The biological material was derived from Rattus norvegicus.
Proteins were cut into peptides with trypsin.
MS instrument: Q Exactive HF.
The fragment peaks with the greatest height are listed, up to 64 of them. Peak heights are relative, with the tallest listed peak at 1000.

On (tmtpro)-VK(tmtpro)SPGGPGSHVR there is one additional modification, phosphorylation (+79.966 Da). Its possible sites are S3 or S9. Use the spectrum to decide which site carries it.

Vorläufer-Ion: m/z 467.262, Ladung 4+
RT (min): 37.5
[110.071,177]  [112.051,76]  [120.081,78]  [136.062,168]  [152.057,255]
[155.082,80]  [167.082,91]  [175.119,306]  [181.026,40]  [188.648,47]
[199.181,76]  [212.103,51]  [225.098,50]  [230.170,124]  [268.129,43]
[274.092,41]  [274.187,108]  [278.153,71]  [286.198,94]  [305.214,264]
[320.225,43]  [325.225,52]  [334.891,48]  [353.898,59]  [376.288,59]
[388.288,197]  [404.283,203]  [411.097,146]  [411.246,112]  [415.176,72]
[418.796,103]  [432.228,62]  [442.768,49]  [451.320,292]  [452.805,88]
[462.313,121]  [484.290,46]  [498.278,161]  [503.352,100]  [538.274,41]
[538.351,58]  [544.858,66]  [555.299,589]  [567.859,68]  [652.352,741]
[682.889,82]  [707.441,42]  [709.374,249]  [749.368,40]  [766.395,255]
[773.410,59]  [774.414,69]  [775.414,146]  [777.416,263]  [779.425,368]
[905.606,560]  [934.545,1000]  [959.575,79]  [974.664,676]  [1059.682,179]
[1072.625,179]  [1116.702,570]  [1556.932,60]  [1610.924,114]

There is a fit between y5 at 555.299, y6 at 652.352 and y8 at 766.395 and S3, and none between y5 at 555.299, y6 at 652.352 and y8 at 766.395 and S9. site: S3 | peptide: (tmtpro)-VK(tmtpro)S(ph)PGGPGSHVR.

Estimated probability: 0.99
Assignments:
| m/z | ion |
|---|---|
| 175.119 | y1 |
| 274.187 | y2 |
| 411.246 | y3 |
| 498.278 | y4 |
| 555.299 | y5 |
| 278.153 | y5^2 |
| 652.352 | y6 |
| 709.374 | y7 |
| 766.395 | y8 |
| 432.228 | y9^2 |
| 404.283 | b1 |
| 418.796 | b2^2 |
| 538.274 | y5-NH3 |
| 749.368 | y8-NH3 |
| 682.889 | y11-H3PO4^2 |
| 905.606 | b3-H3PO4 |
| 1059.682 | b5-H3PO4 |
| 1116.702 | b6-H3PO4 |
| 376.288 | a1 |
| 442.768 | precursor-H3PO4^4 |
| 155.082 | PG internal |
| 212.103 | PGG internal |
| 225.098 | SH internal |
| 110.071 | immonium H |
| 305.214 | whole tag |